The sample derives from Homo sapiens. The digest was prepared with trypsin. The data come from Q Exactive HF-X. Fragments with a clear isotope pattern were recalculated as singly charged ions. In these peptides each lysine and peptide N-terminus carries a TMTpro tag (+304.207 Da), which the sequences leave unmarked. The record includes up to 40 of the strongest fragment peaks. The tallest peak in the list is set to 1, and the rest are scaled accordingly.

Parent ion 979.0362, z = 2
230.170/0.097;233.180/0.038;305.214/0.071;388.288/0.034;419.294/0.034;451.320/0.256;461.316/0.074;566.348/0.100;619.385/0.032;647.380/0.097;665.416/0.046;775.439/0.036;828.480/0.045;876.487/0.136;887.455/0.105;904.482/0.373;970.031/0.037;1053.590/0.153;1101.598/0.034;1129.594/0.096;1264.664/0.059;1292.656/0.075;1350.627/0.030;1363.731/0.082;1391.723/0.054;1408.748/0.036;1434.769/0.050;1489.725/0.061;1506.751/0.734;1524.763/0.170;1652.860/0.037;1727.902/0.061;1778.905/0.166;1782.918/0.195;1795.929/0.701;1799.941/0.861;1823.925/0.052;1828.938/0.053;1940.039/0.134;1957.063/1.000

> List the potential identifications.
1) RGEGAEPQYVDK, probability 99%

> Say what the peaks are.
1957.06 is parent; 1506.75 is b11; 904.48 is b6; 451.32 is y1; 1053.59 is y6; 876.49 is a6; 887.46 is b6-NH3; 566.35 is y2; 647.38 is b3; 1129.59 is b8; 1363.73 is a10; 1292.66 is b9; 461.32 is b1; 305.21 is intact tag; 1489.73 is b11-NH3; 1264.66 is a9; 1391.72 is b10; 665.42 is y3; 828.48 is y4; 970.03 is parent-H2O^2+; 775.44 is b5; 1101.60 is a8; 619.39 is a3

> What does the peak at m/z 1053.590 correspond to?
The peak at m/z 1053.590 belongs to y6, i.e. the last 6 residues (PQYVDK), charge 1+.

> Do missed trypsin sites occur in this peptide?
Cleavage did not occur after R1; the total is 1.

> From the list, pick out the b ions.
b1, b3, b5, b6, b8, b9, b10 and b11.